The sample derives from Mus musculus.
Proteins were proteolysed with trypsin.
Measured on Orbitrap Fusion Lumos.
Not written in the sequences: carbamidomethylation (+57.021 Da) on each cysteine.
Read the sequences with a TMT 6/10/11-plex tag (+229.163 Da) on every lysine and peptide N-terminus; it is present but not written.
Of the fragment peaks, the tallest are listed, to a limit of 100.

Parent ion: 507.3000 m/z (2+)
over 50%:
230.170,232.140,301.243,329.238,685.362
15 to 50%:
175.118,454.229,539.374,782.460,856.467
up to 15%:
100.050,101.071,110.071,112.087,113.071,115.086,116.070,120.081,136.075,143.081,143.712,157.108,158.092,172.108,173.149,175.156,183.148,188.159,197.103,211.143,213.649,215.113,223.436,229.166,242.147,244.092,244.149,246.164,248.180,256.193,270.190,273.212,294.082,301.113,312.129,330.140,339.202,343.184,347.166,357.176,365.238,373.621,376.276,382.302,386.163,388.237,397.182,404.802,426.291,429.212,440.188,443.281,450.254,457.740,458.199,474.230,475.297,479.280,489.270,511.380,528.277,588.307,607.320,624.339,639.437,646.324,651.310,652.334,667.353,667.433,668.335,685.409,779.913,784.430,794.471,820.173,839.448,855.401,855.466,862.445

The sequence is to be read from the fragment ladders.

The neutral mass of the precursor (m/z 507.3000, 2+) is 1012.585 Da.

Stepping through the y ions from the C-terminus, beginning from water plus a proton (19.018):
y1 175.118: +156.100 = R
y2 232.140: +57.022 = G
y3 347.166: +115.026 = D
y5 588.307: +241.141 = a gap, perhaps L/I + Q
y6 685.362: +97.055 = P
Gap between the last y ion and the whole peptide (MH+): 328.23 = V with the terminal +229.16

b-ion series, N-terminus onward, starting at 1.007 (a proton):
b1 329.238: +328.231 = V with the terminal +229.16
b2 426.291: +97.053 = P
b3 539.374: +113.083 = L/I
b4 667.433: +128.059 = Q
b5 782.460: +115.027 = D
Last b ion to MH+ minus water: 213.12 = a gap, perhaps G + R, or N + V

The matching sequence is VPLQDGR, which has a calculated mass of 1012.587 Da. The mass differences alone cannot distinguish L from I.

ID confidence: 95%
Peak assignments: 101.071 (Imm-Q), 112.087 (Imm-R-NH3), 157.108 (y1-H2O), 158.092 (y1-NH3), 175.118 (y1), 183.148 (internal PL-CO), 211.143 (internal PL), 215.113 (y2-NH3), 230.170 (intact tag), 232.140 (y2), 242.147 (internal LQ), 244.092 (internal QD), 301.113 (internal QDG), 301.243 (a1), 329.238 (b1), 330.140 (y3-NH3), 339.202 (internal PLQ), 343.184 (y6++), 347.166 (y3), 357.176 (internal LQD), 426.291 (b2), 454.229 (internal PLQD), 458.199 (y4-NH3), 511.380 (a3), 539.374 (b3), 588.307 (y5), 639.437 (a4), 667.353 (y6-H2O), 667.433 (b4), 668.335 (y6-NH3), 685.362 (y6), 782.460 (b5)